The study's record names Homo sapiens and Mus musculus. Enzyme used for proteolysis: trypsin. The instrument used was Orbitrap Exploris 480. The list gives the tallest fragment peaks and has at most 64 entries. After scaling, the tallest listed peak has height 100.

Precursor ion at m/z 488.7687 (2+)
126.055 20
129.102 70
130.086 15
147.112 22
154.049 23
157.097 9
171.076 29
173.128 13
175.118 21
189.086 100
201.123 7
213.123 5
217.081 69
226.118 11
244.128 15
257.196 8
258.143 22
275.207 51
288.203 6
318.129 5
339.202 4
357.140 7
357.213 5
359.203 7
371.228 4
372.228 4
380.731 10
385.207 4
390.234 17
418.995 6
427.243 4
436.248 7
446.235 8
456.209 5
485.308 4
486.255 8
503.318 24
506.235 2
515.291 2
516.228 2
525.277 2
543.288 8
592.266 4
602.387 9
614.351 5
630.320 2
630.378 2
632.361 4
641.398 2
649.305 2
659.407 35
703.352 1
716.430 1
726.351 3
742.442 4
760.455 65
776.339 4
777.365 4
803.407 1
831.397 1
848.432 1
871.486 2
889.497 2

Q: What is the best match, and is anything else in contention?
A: SETGVLDKK
Confidence in the match: 99%
Runners-up: none

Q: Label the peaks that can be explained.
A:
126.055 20 ?
129.102 70 y1-H2O
130.086 15 y1-NH3
147.112 22 y1
154.049 23 ?
157.097 9 internal GV
171.076 29 ?
173.128 13 ?
175.118 21 ?
189.086 100 a2
201.123 7 ?
213.123 5 ?
217.081 69 b2
226.118 11 ?
244.128 15 internal DK
257.196 8 y2-H2O
258.143 22 internal TGV
275.207 51 y2
288.203 6 ?
318.129 5 b3
339.202 4 ?
357.140 7 b4-H2O
357.213 5 internal LDK
359.203 7 ?
371.228 4 internal TGVL
372.228 4 ?
380.731 10 y7++
385.207 4 internal GVLD
390.234 17 y3
418.995 6 ?
427.243 4 ?
436.248 7 y8-H2O++
446.235 8 ?
456.209 5 b5-H2O
485.308 4 y4-H2O
486.255 8 ?
503.318 24 y4
506.235 2 ?
515.291 2 ?
516.228 2 ?
525.277 2 ?
543.288 8 ?
592.266 4 ?
602.387 9 y5
614.351 5 ?
630.320 2 ?
630.378 2 ?
632.361 4 ?
641.398 2 y6-H2O
649.305 2 ?
659.407 35 y6
703.352 1 ?
716.430 1 ?
726.351 3 ?
742.442 4 y7-H2O
760.455 65 y7
776.339 4 ?
777.365 4 ?
803.407 1 ?
831.397 1 ?
848.432 1 ?
871.486 2 y8-H2O
889.497 2 y8